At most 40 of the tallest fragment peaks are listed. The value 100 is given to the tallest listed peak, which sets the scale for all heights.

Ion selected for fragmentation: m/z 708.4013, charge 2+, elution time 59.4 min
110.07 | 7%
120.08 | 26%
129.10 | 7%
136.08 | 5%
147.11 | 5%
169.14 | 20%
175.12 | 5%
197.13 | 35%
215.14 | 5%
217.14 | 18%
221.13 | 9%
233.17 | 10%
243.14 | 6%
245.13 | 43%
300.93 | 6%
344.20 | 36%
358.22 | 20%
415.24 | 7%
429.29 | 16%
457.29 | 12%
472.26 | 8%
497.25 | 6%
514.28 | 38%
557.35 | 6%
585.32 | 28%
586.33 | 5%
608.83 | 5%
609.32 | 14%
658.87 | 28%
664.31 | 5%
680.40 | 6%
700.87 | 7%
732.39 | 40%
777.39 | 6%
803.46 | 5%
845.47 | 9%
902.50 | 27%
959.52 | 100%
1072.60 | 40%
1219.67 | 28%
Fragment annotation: 175.12 y(1) +R; 514.28 y(5); 585.32 y(6) +A; 732.39 y(7) +F; 845.47 y(8) +L; 902.50 y(9) +G; 959.52 y(10) +G; 1072.60 y(11) +I; 1219.67 y(12) +F; 658.87 y(13)^2+ +P; 197.13 b(2) +VP; 344.20 b(3) +F; 457.29 b(4) +I; 497.25 y(5)-NH3; 169.14 a(2); 429.29 a(4); 217.14 int. PF-CO; 245.13 int. PF; 358.22 int. PFI; 415.24 int. PFIG; 472.26 int. PFIGG; 120.08 F immonium
Peptide call: VPFIGGLFAPGQGR
Match probability: 0.99
Mods: none | Chemical formula: C67H102N18O16 | Error: +11.2 ppm | Explained intensity: 83% | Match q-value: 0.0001 | Protein: Metallophosphoesterase (RAK27_08345, A0AAW9JPU3) | Order not shown by the fragments: P10-G13

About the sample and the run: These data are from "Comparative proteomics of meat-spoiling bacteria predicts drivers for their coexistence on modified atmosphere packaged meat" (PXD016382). Recorded for this sample: material: bacterial cells; medium: meat simulation medium; time: exponential growth phase. Cleavage enzyme: trypsin. Acquisition details: instrument Q Exactive HF-X, fragmentation HCD.